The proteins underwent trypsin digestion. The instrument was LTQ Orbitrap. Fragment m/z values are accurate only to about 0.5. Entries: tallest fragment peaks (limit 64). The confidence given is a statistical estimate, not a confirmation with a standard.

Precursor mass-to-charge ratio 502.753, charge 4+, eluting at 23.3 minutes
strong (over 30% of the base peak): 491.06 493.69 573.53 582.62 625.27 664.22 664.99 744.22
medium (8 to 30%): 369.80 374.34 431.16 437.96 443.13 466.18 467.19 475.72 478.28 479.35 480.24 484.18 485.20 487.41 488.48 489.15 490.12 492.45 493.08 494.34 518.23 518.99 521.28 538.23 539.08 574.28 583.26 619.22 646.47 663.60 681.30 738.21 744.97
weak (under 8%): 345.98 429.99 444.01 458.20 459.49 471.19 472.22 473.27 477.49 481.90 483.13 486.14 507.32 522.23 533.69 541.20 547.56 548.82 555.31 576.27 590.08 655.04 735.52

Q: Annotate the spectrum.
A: 507.32 y4 | 518.23 y8 2+ | 582.62 y9 2+ +E | 744.22 y11 2+ +C(cam)Y | 573.53 y13 3+ +TE | 625.27 y15 3+ +GV | 521.28 b5 | 681.30 b6 +C(cam) | 487.41 b8 2+ +YE | 664.22 y10 2+ or b6-NH3 | 522.23 b5 M+1

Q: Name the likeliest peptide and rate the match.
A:
1. K(+6)GVTEC(cam)YEC(cam)HPK(+6)PTQR(+6) | very high, 99%